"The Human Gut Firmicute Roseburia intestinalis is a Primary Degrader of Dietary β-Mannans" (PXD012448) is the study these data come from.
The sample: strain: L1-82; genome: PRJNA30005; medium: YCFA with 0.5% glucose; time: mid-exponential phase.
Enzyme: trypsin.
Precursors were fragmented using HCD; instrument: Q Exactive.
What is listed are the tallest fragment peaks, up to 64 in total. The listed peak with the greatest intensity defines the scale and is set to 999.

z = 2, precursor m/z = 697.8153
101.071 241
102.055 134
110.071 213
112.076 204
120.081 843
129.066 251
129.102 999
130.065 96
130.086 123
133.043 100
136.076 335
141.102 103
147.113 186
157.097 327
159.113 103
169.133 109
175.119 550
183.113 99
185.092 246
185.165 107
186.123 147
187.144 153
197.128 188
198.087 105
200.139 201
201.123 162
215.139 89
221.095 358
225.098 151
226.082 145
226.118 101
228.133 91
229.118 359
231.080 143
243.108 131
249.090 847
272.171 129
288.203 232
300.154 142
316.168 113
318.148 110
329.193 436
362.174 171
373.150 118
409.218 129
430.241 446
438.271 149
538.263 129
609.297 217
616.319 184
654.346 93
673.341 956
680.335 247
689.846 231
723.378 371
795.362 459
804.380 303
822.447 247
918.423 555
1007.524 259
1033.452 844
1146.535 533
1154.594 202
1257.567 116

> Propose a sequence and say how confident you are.
M[Oxidation]TLDNMGWTGPR
ID confidence: 99%
Not ruled out: -

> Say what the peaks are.
mz,ion
175.119,y1
185.092,b2-CH4SO
221.095,a2
231.080,b2-H2O
249.090,b2
272.171,y2
329.193,y3
362.174,b3
430.241,y4
616.319,y5
673.341,y6
804.380,y7
918.423,y8
1033.452,y9
1146.535,y10

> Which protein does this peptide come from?
DUF2961 domain-containing protein (RIL182_02966, A0AAQ2UCZ2), residues 300 to 311 (other genes whose proteins hold it: 1).

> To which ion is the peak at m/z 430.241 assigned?
Peak m/z 430.241 -> y4: the last 4 residues (TGPR), charge 1+.

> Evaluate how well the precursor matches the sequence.
That is an error of +3.0 ppm, since the calculated m/z is 697.8132.

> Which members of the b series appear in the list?
b2 and b3.